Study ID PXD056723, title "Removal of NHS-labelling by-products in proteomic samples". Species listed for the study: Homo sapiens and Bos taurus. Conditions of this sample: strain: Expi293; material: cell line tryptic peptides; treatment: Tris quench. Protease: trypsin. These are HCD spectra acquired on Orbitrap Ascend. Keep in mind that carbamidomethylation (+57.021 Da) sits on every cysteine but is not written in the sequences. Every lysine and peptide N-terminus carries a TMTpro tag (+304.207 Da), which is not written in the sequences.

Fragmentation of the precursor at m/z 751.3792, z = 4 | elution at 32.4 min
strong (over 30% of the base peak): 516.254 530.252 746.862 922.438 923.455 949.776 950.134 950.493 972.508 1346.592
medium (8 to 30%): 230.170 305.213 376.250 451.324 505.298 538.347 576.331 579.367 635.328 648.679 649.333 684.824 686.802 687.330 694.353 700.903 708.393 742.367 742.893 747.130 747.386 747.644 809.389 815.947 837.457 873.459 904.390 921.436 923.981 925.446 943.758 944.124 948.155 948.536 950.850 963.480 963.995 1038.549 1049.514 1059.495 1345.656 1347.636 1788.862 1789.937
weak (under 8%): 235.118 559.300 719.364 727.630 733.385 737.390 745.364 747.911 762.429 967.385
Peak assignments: 451.324 -> y1 +K | 579.367 -> y2 +Q | 837.457 -> y4 +EE | 700.903 -> y6²⁺ +MK | 815.947 -> y8²⁺ +TE | 873.459 -> y9²⁺ +D | 923.981 -> y10²⁺ +T | 972.508 -> y11²⁺ +P | 648.679 -> y11³⁺ | 694.353 -> y12³⁺ +H | 376.250 -> b1 +A | 505.298 -> b2 +E | 576.331 -> b3 +A | 922.438 -> b7 | 1059.495 -> b8 +H | 530.252 -> b8²⁺ | 686.802 -> b11²⁺ +PTD | 963.995 -> y11-NH3²⁺ | 747.130 -> p-NH3⁴⁺ | 305.213 -> intact tag | 747.386 -> p-NH3⁴⁺ M+1 | 747.644 -> p-NH3⁴⁺ M+2
Likeliest peptide: AEASSGDHPTDTEMKEEQK
ID confidence: 99%
Calculated monoisotopic mass: 3001.5120 Da
Mass error: -8.1 ppm
Cleavages seen: 12 of 18
Protein's organism: Homo sapiens
Residues whose order the peaks leave open: S4-D7, T12-E13, M14-K15